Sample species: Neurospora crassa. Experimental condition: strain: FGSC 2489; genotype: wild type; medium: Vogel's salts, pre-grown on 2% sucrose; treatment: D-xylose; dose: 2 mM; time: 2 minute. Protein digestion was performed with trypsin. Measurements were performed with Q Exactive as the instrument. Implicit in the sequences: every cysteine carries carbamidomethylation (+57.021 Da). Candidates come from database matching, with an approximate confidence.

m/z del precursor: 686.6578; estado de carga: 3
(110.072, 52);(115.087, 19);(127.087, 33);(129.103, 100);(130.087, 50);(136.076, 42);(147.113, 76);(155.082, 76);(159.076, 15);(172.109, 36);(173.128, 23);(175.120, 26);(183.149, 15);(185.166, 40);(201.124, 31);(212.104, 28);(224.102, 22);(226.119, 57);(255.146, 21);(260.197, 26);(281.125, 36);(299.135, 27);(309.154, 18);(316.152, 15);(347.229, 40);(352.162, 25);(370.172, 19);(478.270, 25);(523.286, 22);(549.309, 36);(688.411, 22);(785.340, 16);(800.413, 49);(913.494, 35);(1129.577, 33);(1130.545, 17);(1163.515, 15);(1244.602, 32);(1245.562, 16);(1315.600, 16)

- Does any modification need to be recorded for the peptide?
  None to report.

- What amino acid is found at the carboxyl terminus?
  Lysine, K.

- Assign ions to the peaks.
  147.113 (y1 +K), 260.197 (y2 +I), 347.229 (y3 +S), 478.270 (y4 +M), 549.309 (y5 +A), 800.413 (y7 +NH), 913.494 (y8 +L), 1129.577 (y10 +SE), 1244.602 (y11 +D), 299.135 (b4), 370.172 (b5 +A), 129.103 (y1-H2O), 130.087 (y1-NH3), 224.102 (b3-H2O), 281.125 (b4-H2O), 352.162 (b5-H2O), 127.087 (int(GP-CO)), 155.082 (int(GP)), 159.076 (int(TG)), 173.128 (int(SI-CO)), 201.124 (int(SI)), 212.104 (int(GPG)), 226.119 (int(PGA)), 110.072 (imm H)

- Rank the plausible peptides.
  SGPGATGTNADSELNHAMSIK, probability 99%

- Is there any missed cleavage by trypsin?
  None present.

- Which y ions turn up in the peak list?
  y1, y2, y3, y4, y5, y7, y8, y10 and y11.